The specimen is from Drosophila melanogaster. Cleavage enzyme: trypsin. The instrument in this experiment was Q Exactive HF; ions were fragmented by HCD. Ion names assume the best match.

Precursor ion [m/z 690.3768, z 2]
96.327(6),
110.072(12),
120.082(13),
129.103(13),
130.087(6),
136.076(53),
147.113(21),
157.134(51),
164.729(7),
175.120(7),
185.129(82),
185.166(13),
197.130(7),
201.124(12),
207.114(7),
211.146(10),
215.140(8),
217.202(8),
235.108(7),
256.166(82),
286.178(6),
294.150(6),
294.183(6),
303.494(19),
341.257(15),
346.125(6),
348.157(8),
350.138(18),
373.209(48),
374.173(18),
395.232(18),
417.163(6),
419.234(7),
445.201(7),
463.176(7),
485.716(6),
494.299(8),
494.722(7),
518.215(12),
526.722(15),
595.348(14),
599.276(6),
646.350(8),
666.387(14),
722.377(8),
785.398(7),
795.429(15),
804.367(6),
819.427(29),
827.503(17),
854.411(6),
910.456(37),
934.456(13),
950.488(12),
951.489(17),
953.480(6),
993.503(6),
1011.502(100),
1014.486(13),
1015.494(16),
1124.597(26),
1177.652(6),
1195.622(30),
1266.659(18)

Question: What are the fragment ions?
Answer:
mz,ion
120.082,immonium F
129.103,y1-H2O
130.087,y1-NH3
147.113,y1
157.134,a2
185.129,b2
197.130,int(IT-H2O)
201.124,int(TV)
215.140,int(IT)
256.166,b3
286.178,int(AIT)
294.183,y2
346.125,int(TDE)
373.209,int(ATVT)
395.232,y3
417.163,int(TDEA)
494.299,y4
595.348,y5
666.387,y6
795.429,y7
910.456,y8
1011.502,y9
1124.597,y10
1195.622,y11
1266.659,y12

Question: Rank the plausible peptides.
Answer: IAAITDEATVTFK
Confidence: 99%